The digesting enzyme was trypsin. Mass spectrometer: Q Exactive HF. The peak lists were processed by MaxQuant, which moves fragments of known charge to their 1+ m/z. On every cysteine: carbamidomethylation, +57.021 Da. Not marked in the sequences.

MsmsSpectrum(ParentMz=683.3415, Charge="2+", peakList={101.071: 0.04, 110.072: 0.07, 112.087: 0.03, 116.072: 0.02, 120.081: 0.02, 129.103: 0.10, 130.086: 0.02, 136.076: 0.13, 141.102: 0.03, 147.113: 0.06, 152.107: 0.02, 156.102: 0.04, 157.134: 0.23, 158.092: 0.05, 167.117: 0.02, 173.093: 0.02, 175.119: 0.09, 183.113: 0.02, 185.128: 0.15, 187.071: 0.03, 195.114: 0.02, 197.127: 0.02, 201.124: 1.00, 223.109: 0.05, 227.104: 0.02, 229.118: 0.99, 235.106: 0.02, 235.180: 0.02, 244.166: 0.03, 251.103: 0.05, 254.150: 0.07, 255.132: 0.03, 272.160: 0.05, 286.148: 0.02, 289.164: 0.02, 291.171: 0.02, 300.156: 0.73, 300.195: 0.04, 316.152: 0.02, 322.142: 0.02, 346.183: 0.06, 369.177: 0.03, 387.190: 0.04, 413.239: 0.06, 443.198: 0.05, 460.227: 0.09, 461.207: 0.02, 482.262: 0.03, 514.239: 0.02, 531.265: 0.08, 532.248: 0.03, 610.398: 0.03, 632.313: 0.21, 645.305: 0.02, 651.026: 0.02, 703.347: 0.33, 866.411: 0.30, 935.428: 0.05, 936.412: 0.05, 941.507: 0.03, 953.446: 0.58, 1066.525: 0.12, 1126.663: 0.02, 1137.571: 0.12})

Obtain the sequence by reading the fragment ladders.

The precursor, m/z 683.3415 with charge state 2+, has neutral mass 1364.668 Da.

y ions, from the C-terminus, starting at water plus a proton (19.018):
y1 175.119: +156.101 = R
y ion 289.164: +114.045 = maybe N, or G + G
y ion 346.183: +57.019 = G
y ion 460.227: +114.044 = N
y ion 531.265: +71.038 = A
y ion 632.313: +101.048 = T
y ion 703.347: +71.034 = A
y ion 866.411: +163.064 = Y
y ion 953.446: +87.035 = S
y ion 1066.525: +113.079 = L/I
y ion 1137.571: +71.046 = A
Final y -> MH+: 228.10 = a gap, perhaps D + L/I, or E + V, or M + P, or N + N

b series (read from the N-terminus; start 1.007, a proton):
b2 229.118: +228.111 = a gap, perhaps D + L/I, or E + V, or M + P
b3 300.156: +71.038 = A
b4 413.239: +113.083 = L/I

Reading, N- to C-terminus: <228.111>ALSYATANG<114.045>R (unresolved stretches are given as masses). Read L as L or I.

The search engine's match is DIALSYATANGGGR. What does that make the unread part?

DI accounts for the 228.111 gap (calc. 228.111).
GG accounts for the 114.045 gap (calc. 114.043).
The whole peptide comes to 1364.668 Da, against 1364.668 measured.

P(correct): 0.99
Matched peaks: 112.09 = Imm-R-NH3, 136.08 = Imm-Y, 157.13 = IA-CO internal, 158.09 = y_1-NH3, 173.09 = AT internal, 175.12 = y_1, 185.13 = IA internal, 201.12 = a_2, 223.11 = SY-CO internal, 229.12 = b_2, 251.10 = SY internal, 272.16 = a_3, 289.16 = y_3, 300.16 = b_3, 322.14 = SYA internal, 346.18 = y_4, 413.24 = b_4, 443.20 = y_5-NH3, 460.23 = y_5, 482.26 = b_5-H2O, 514.24 = y_6-NH3, 531.27 = y_6, 632.31 = y_7, 703.35 = y_8, 866.41 = y_9, 935.43 = y_10-H2O, 936.41 = y_10-NH3, 953.45 = y_10, 1066.53 = y_11, 1137.57 = y_12